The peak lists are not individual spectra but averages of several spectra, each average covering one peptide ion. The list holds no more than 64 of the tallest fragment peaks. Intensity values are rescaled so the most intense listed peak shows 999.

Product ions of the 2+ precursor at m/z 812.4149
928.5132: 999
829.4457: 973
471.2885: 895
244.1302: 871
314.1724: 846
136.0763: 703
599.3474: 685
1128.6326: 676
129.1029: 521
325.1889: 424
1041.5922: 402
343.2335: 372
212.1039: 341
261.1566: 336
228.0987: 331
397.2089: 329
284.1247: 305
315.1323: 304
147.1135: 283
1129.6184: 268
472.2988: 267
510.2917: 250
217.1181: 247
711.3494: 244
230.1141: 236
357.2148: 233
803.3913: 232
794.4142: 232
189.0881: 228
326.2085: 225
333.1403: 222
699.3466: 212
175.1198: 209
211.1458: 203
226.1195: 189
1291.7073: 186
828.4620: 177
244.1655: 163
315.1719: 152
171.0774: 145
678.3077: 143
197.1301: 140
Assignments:
147.1135 y1
261.1566 y3
471.2885 y5
599.3474 y6
829.4457 y8
928.5132 y9
1041.5922 y10
1128.6326 y11
1291.7073 y12
189.0881 b2
333.1403 b4
129.1029 y1-H2O
244.1302 y3-NH3
357.2148 y4-NH3
171.0774 b2-H2O
228.0987 b3-H2O
315.1323 b4-H2O
678.3077 b7-H2O
211.1458 int. PL
226.1195 int. QP
325.1889 int. PLGG
136.0763 immonium Y
472.2988 y5 13C
1129.6184 y11 13C
Peptide: STGSYSLVTQ[Deamidated]QPLGGK
Confidence: medium
Other possibilities: STGSYSLVTQQ[Deamidated]PLGGK, very low
The fragments leave the site open.

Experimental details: Species: Escherichia coli. Fragmentation was carried out by HCD.